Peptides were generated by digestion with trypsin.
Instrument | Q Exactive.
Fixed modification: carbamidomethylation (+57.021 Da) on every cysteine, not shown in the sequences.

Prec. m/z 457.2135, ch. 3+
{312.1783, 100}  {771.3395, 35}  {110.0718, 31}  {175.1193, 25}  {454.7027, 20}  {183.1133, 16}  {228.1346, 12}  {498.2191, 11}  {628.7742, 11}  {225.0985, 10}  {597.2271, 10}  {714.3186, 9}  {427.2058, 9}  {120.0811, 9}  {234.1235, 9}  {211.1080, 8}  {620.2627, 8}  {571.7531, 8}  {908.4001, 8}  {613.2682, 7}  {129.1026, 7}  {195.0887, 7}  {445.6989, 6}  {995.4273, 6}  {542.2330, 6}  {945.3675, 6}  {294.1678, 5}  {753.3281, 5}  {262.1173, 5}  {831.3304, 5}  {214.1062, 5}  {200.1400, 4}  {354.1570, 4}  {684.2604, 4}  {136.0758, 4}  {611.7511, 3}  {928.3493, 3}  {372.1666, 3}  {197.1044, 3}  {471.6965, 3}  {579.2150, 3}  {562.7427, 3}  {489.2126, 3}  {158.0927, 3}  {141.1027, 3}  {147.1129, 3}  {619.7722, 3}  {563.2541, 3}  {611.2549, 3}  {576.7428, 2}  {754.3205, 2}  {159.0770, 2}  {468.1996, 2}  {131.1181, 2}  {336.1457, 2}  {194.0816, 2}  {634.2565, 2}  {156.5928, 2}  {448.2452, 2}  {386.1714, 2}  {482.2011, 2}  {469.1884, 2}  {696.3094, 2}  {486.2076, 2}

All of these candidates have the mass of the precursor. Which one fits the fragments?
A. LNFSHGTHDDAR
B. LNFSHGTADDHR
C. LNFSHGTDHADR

Option: B; peptide: LNFSHGTADDHR.

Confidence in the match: confident
Matched peaks: 110.0718 Imm-H, 120.0811 Imm-F, 156.5928 y2++, 158.0927 y1-NH3, 159.0770 int(GT), 175.1193 y1, 195.0887 int(HG), 197.1044 int(SH-CO), 200.1400 a2, 211.1080 b2-NH3, 214.1062 y3++, 225.0985 int(SH), 228.1346 b2, 234.1235 int(NF-CO), 262.1173 int(NF), 294.1678 y2-H2O, 312.1783 y2, 354.1570 int(FSH-H2O), 372.1666 int(FSH), 386.1714 y7++, 427.2058 y3, 445.6989 y8-H2O++, 454.7027 y8++, 486.2076 int(NFSH), 489.2126 y9-H2O++, 498.2191 y9++, 542.2330 y4, 562.7427 y10-H2O++, 571.7531 y10++, 613.2682 y5, 619.7722 y11-H2O++, 620.2627 y11-NH3++, 628.7742 y11++, 696.3094 y6-H2O, 714.3186 y6, 753.3281 y7-H2O, 771.3395 y7, 908.4001 y8, 995.4273 y9